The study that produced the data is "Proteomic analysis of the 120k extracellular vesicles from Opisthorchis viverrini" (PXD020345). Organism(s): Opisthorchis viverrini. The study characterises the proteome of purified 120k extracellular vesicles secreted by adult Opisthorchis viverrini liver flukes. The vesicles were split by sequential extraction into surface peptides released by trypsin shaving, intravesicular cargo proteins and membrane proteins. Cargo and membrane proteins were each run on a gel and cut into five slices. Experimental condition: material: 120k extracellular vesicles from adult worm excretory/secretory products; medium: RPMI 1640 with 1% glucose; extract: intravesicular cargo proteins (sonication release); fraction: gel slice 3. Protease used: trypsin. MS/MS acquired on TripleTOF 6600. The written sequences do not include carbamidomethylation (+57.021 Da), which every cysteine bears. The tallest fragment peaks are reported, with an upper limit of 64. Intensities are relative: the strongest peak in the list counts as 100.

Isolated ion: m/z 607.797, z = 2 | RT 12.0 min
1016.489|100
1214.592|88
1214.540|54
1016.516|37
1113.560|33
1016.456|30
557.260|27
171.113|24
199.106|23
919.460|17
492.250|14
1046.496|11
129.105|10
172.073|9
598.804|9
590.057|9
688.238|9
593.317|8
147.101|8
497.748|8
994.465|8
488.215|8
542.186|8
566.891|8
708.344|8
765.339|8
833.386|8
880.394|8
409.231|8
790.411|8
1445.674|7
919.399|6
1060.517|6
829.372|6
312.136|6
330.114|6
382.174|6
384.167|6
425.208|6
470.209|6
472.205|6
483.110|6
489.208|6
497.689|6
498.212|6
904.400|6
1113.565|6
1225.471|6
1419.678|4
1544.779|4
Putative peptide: TPPEEQESVAK (90%)
Modified residues: none; Formula: C51H83N13O21; Calculated monoisotopic mass: 1213.5826 Da; Bonds covered: 4 of 10; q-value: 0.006; Neutral mass: 1213.579 Da; Order not fixed by the main ion series: E5-K11
Peak identities:
y7: 790.411
y8: 919.460
y9: 1016.489
y10: 1113.560
y10++: 557.260
b2: 199.106
b4: 425.208
y1-H2O: 129.105
b8-H2O: 880.394
a2: 171.113
prec-H2O++: 598.804
prec: 1214.592